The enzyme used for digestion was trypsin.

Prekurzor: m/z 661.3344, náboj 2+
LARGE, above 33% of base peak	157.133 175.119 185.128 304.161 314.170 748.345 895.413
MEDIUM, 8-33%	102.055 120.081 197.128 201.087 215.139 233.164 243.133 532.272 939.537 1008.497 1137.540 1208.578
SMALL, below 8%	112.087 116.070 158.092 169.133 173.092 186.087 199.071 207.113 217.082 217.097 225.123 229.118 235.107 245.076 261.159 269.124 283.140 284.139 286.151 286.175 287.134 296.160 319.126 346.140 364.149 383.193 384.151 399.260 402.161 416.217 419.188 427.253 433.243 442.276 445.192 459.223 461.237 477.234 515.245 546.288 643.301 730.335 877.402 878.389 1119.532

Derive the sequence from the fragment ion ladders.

Converting the precursor at m/z 661.3344 (2+) to neutral mass gives 1320.654 Da.

Take water plus a proton (19.018) as the start and read the y series from the C-terminus:
y1 175.119: +156.101 = R
y2 304.161: +129.042 = E
y3 419.188: +115.027 = D
y4 532.272: +113.084 = L/I
y6 748.345: +216.073 = a gap that may be D + T, or E + S (this step gives no order)
y7 895.413: +147.068 = F
y8 1008.497: +113.084 = L/I
y9 1137.540: +129.043 = E
y10 1208.578: +71.038 = A
Gap from the last y ion to MH+: 113.08 = L/I

b series, reading in from the N-terminus, initial value a proton (1.007):
b2 185.128: +184.121 = a gap that may be A + L/I (this step gives no order)
b3 314.170: +129.042 = E
b4 427.253: +113.083 = L/I

Sequence with mass gaps: LAELF[216.073 Da]LDER. L is written for L/I.

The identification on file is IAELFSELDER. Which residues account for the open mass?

216.073 = SE (calculated 216.075)
Calculated mass 1320.656 Da; observed 1320.654 Da.

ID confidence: 99%
Ion assignments: [(102.055, "imm(E)"), (112.087, "imm(R-NH3)"), (120.081, "imm(F)"), (157.133, "a2"), (158.092, "y1-NH3"), (173.092, "int AE-CO"), (175.119, "y1"), (185.128, "b2"), (199.071, "int SE-H2O"), (201.087, "int AE"), (207.113, "int FS-CO"), (215.139, "int EL-CO"), (217.082, "int SE"), (217.097, "int FS-H2O"), (225.123, "int EL-H2O"), (229.118, "int LD"), (233.164, "int LF-CO"), (235.107, "int FS"), (243.133, "int EL"), (245.076, "int DE"), (261.159, "int LF"), (286.151, "y2-H2O"), (286.175, "a3"), (287.134, "y2-NH3"), (296.160, "b3-H2O"), (304.161, "y2"), (314.170, "b3"), (346.140, "int FSE-H2O"), (364.149, "int FSE"), (399.260, "a4"), (402.161, "y3-NH3"), (419.188, "y3"), (427.253, "b4"), (445.192, "int SELD"), (461.237, "int AELF"), (477.234, "int ELFS"), (515.245, "y4-NH3"), (532.272, "y4"), (643.301, "y5-H2O"), (730.335, "y6-H2O"), (748.345, "y6"), (877.402, "y7-H2O"), (878.389, "y7-NH3"), (895.413, "y7"), (1008.497, "y8"), (1119.532, "y9-H2O"), (1137.540, "y9"), (1208.578, "y10")]